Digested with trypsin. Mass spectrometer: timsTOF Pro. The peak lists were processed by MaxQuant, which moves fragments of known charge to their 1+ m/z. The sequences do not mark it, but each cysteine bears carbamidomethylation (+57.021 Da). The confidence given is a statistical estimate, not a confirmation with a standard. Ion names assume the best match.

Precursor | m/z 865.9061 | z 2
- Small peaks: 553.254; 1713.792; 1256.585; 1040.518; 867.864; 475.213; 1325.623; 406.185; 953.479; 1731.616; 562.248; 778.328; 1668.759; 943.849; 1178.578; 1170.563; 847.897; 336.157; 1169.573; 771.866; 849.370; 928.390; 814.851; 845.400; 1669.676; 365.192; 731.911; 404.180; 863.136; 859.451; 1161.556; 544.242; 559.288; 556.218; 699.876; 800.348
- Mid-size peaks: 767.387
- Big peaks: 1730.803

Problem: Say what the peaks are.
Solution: 404.18 (b4), 406.19 (y3), 475.21 (b5), 544.24 (b6-H2O), 553.25 (y4), 562.25 (b6), 767.39 (y5), 771.87 (y13^2), 778.33 (b8), 953.48 (y7), 1040.52 (y8), 1169.57 (y9), 1256.59 (y10), 1325.62 (b12), 1730.80 (precursor)

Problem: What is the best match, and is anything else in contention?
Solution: STSQASESSVK[hydroxyisobutyryl]FACR [0.90]

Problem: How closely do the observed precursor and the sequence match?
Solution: The deviation from the calculated m/z of 865.9043 is +2.0 ppm.

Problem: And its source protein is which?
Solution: CDKN2A-interacting protein (Cdkn2aip, Q8BI72), residues 395 to 409.

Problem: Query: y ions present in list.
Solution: y3, y4, y5, y7, y8, y9, y10 and y13.

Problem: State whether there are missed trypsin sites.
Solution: Zero.